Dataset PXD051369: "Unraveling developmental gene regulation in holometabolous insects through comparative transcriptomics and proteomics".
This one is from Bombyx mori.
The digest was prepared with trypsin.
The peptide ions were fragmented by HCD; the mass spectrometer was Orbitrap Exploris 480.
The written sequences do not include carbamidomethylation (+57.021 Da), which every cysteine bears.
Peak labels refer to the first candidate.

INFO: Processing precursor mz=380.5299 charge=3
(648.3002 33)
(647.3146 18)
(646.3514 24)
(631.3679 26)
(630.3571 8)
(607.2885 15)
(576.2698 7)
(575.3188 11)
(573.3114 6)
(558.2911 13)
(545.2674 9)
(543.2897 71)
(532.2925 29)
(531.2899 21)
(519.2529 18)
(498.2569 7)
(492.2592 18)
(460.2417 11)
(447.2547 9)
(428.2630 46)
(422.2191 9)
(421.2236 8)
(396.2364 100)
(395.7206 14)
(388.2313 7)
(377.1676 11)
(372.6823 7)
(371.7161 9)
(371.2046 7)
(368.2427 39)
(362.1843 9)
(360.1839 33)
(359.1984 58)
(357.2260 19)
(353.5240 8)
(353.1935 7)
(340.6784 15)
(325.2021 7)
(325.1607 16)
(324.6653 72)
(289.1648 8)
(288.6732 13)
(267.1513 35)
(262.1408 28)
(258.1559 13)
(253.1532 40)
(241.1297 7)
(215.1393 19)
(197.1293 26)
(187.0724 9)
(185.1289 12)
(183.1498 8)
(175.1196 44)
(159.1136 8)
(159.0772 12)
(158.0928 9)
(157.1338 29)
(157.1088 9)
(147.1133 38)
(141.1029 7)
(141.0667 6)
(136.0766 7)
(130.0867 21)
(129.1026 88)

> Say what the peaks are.
175.12 [y(1) +R] | 421.22 [y(3) +VM(+15.99)] | 492.26 [y(4) +A] | 607.29 [y(5) +D] | 325.20 [b(3) +RPA] | 396.24 [b(4) +A] | 267.15 [b(5)(2+) +H] | 324.67 [b(6)(2+) +D] | 360.18 [b(7)(2+) +A] | 157.11 [y(1)-H2O] | 158.09 [y(1)-NH3] | 258.16 [y(2)-CH4SO] | 357.23 [y(3)-CH4SO] | 428.26 [y(4)-CH4SO] | 543.29 [y(5)-CH4SO] | 368.24 [a(4)] | 359.20 [p-CH4SO(3+)]

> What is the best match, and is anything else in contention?
RPAAHDAVM(+15.99)R (confident, 99%)

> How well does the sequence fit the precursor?
Using the theoretical m/z of 380.5295, one obtains an error of +1.1 ppm.

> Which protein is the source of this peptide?
Protein transport protein Sec24C (A0A8R2M7N2), residues 912 to 921 (not unique: other genes encoding it, 1).

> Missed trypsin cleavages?
Missed sites: 0.

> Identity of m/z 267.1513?
Ion: b(5)(2+). m/z: 267.1513. Corresponds to the first 5 residues (RPAAH), charge 2+.